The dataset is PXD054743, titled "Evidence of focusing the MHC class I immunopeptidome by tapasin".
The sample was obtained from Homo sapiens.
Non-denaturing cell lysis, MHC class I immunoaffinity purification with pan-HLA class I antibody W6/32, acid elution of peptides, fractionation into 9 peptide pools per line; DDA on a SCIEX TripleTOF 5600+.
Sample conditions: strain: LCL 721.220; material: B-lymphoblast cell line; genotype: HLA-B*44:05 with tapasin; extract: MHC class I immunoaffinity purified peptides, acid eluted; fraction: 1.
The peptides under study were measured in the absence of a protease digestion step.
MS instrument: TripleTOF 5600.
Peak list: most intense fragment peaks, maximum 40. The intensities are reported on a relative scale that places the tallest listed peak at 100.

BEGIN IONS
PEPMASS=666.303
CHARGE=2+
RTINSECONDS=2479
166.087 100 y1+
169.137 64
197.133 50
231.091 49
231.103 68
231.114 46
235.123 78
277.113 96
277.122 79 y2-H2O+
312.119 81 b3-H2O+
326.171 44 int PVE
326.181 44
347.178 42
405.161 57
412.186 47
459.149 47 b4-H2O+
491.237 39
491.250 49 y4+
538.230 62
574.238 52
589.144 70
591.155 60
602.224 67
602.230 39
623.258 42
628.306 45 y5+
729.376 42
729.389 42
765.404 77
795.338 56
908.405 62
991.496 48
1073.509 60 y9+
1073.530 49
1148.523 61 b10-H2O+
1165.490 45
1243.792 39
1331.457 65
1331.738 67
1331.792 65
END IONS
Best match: EEAM(ox)NLHPVEF (prob. 0.90)
Theoretical neutral mass: 1330.5864 Da; Protein: Protein adenylyltransferase FICD (FICD, Q9BVA6); Order not shown by the fragments: A3-L6, P8-E10